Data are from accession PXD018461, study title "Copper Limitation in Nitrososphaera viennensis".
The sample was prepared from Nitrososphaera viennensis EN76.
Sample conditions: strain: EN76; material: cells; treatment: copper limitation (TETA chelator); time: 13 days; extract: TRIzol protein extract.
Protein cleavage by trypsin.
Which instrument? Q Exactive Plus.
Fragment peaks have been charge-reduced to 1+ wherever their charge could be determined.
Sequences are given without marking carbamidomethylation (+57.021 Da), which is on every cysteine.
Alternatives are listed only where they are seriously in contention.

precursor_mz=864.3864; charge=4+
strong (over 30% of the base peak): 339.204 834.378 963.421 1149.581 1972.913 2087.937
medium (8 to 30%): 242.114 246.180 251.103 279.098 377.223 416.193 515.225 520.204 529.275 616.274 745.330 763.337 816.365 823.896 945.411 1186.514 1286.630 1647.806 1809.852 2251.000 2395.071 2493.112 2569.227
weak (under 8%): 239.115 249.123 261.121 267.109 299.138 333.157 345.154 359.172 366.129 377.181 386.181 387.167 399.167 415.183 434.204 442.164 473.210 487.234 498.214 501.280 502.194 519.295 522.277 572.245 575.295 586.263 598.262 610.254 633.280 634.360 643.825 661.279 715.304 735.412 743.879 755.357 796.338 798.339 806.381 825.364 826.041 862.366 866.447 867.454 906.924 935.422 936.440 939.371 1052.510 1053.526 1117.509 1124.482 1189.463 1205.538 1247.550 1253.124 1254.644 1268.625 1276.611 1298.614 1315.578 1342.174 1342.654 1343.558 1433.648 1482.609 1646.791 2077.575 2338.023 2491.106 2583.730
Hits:
1. TFEHTFAEPGSYDYYCSLHPWMTGTVMVK (99%)
Modifications: only the fixed ones
Chemical formula: C158H220N36O46S3
Precursor mass error: +0.6 ppm
Bond coverage: 21 of 28
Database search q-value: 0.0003
Precursor neutral mass: 3453.516 Da
Fragment ions: 239.115 int HT; 242.114 int PGS; 246.180 y2; 249.123 b2; 251.103 int SY; 267.109 int EH; 279.098 int YD; 366.129 int SYD; 377.223 y3; 386.181 int HTF; 442.164 int YDY; 473.210 b8-18(2+); 487.234 a4; 498.214 int CSLH; 515.225 b4; 520.204 int PGSYD; 575.295 y10(2+); 598.262 b5-18; 616.274 b5; 634.360 y6; 643.825 y11(2+); 735.412 y7; 743.879 y13(2+); 745.330 b6-18; 763.337 b6; 806.381 a7; 816.365 b7-18; 823.896 y14(2+); 834.378 b7; 866.447 y8; 867.454 y8 iso1; 935.422 a8; 945.411 b8-18; 963.421 b8; 1117.509 b10; 1149.581 y10; 1186.514 b11-18; 1268.625 y11-18; 1286.630 y11; 1482.609 b13; 1646.791 y14; 1809.852 y15; 1972.913 y16; 2087.937 y17; 2251.000 y18; 2338.023 y19; 2395.071 y20